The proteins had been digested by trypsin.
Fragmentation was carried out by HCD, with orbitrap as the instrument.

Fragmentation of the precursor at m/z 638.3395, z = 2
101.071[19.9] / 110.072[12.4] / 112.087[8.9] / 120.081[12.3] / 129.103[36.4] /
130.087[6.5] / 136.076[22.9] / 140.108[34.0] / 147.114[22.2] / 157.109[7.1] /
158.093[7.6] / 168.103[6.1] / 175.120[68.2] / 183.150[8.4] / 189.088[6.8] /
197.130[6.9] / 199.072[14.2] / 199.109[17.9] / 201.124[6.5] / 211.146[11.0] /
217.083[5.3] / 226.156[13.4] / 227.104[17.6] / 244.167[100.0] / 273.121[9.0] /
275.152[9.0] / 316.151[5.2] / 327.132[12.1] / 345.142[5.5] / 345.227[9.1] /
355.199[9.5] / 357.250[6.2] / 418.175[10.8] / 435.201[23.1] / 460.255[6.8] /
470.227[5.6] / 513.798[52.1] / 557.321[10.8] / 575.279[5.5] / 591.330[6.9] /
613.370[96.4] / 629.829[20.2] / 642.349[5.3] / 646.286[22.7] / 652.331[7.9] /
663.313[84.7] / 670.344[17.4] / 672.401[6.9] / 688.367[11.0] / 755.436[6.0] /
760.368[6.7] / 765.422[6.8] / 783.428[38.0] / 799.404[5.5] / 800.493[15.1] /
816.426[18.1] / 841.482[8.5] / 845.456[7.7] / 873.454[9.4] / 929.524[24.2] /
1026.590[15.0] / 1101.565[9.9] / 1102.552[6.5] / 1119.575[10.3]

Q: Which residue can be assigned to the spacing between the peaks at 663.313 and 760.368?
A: Delta = 97.055; match: proline (P) (residue mass 97.053).

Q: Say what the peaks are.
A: y_1 = 175.120, y_5 = 613.370, y_7 = 841.482, y_9 = 1119.575, b_3 = 435.201, b_5 = 663.313, b_6 = 760.368, b_7 = 873.454, b_9 = 1101.565, y_1-H2O = 157.109, y_1-NH3 = 158.093, y_2-NH3 = 273.121, y_9-NH3 = 1102.552, b_3-NH3 = 418.175, b_5-NH3 = 646.286, a_7 = 845.456, precursor-NH3²⁺ = 629.829, R-NH3 immonium = 112.087, Y immonium = 136.076

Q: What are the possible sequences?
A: RYDIDPIIDR
Est. probability: 0.99
Alternatives: none close

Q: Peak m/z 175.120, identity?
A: The ion y_1 gives the peak at m/z 175.120; it corresponds to the last residue (R), charge 1+.

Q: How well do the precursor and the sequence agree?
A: The theoretical value, m/z 638.3382, yields a relative error of +2.0 ppm.

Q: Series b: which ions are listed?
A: b3, b5, b6, b7 and b9.

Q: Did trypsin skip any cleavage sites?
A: Missed sites: 1, after R1.